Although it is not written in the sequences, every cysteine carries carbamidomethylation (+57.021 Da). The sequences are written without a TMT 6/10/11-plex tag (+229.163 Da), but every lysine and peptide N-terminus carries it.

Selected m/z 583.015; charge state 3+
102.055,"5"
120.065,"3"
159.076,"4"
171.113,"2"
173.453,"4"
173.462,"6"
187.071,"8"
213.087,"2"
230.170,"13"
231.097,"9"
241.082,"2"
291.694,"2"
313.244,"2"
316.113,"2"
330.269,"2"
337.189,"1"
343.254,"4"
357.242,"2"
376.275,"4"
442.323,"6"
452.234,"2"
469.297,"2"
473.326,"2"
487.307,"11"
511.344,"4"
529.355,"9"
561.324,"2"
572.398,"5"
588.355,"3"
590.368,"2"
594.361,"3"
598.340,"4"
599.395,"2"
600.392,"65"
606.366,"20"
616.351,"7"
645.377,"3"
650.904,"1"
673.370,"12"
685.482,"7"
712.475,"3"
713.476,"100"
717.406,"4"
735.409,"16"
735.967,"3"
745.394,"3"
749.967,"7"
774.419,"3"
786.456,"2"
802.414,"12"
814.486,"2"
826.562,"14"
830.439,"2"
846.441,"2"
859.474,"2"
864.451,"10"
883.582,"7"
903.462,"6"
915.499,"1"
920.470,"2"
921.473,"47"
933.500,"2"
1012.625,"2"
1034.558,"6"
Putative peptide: LVSALIGEEKET, near certain, 99%
Modifications: only the fixed ones
Elemental formula: C72[13C]8H137N15[15N]2O25
Calculated mass: 1746.0181 Da
Matched intensity: 85%
Bonds covered: 11 of 11
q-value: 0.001
Residues whose order the peaks leave open: none
Peaks accounted for: [(102.055, "y1-H2O"), (120.065, "y1"), (159.076, "internal SA"), (171.113, "internal IG"), (187.071, "internal GE"), (230.170, "tag ion"), (231.097, "y2-H2O"), (316.113, "internal GEE"), (343.254, "b1"), (442.323, "b2"), (452.234, "y6-H2O 2+"), (469.297, "internal EK-H2O"), (487.307, "internal EK"), (511.344, "b3-H2O"), (529.355, "b3"), (572.398, "a4"), (588.355, "y3-H2O"), (598.340, "internal EEK-H2O"), (600.392, "b4"), (606.366, "y3"), (616.351, "internal EEK"), (673.370, "internal GEEK"), (685.482, "a5"), (713.476, "b5"), (735.409, "y4"), (745.394, "internal EEKE"), (749.967, "b10 2+"), (814.486, "b11 2+"), (826.562, "b6"), (846.441, "y5-H2O"), (864.451, "y5"), (883.582, "b7"), (903.462, "y6-H2O"), (921.473, "y6"), (1012.625, "b8"), (1034.558, "y7")]

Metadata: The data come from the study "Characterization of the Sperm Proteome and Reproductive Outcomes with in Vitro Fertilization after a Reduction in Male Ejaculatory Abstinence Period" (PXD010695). The sample material stems from Homo sapiens. The sample: material: sperm from semen; clinical group: normal. enzyme=trypsin. The spectra come from Orbitrap Fusion, and fragmentation was by HCD.